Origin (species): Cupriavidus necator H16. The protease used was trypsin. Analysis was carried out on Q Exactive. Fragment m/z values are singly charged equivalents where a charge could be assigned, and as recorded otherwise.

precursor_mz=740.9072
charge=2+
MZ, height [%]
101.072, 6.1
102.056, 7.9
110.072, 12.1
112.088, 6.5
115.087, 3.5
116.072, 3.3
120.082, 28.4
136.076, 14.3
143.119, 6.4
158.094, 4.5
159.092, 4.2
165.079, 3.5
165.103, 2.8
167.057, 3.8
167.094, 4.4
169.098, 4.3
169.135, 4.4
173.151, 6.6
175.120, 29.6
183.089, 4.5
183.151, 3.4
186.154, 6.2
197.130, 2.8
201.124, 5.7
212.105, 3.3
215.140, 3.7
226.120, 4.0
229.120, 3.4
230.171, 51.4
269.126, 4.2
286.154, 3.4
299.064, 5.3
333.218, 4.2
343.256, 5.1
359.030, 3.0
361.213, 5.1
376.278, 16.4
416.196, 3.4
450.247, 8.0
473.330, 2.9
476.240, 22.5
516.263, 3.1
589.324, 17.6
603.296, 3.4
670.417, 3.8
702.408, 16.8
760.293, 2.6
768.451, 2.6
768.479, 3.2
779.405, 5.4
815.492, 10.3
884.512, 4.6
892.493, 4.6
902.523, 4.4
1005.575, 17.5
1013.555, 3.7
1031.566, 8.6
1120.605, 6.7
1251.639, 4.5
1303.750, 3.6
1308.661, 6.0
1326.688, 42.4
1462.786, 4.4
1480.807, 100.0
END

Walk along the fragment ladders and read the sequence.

Precursor neutral mass is 1479.800 Da (m/z 740.9072, charge state 2+).

The y series goes from the C-terminus, and its starting value is water plus a proton (19.018):
y1 175.120: +156.102 = R
y3 450.247: +275.127 = a gap that fits F + Q (order open)
y? 779.405: +329.158 = unidentified residues
y? 892.493: +113.088 = L/I
y? 1005.575: +113.082 = L/I
y? 1120.605: +115.030 = D
Subtracting the last y ion from MH+: 360.20 = M with the terminal +229.16

The b ions, taken from the N-terminus, build up from a proton (1.007):
b1 361.213: +360.206 = M with the terminal +229.16
b2 476.240: +115.027 = D
b3 589.324: +113.084 = L/I
b4 702.408: +113.084 = L/I
b5 815.492: +113.084 = L/I
b6 902.523: +87.031 = S
b7 1031.566: +129.043 = E
Interval from the last b ion to the full peptide (MH+ less H2O): 431.23 = unidentified residues

The steps fix (tmt)-MDLLLSE(275.127 Da)R, where a mass stands for residues that they leave open. Mass does not tell L from I, so L stands for either.

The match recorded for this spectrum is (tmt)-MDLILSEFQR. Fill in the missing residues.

The gap of 275.127 is FQ, calculated 275.127.
The peptide's calculated mass is 1479.796 Da.

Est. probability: 99%
Fragment ions: 101.072 = immonium Q, 102.056 = immonium E, 112.088 = immonium R-NH3, 120.082 = immonium F, 158.094 = y1-NH3, 175.120 = y1, 230.171 = whole tag, 286.154 = y2-NH3, 333.218 = a1, 361.213 = b1, 450.247 = y3, 476.240 = b2, 589.324 = b3, 702.408 = b4, 779.405 = y6, 815.492 = b5, 884.512 = b6-H2O, 892.493 = y7, 902.523 = b6, 1005.575 = y8, 1013.555 = b7-H2O, 1031.566 = b7, 1120.605 = y9, 1480.807 = prec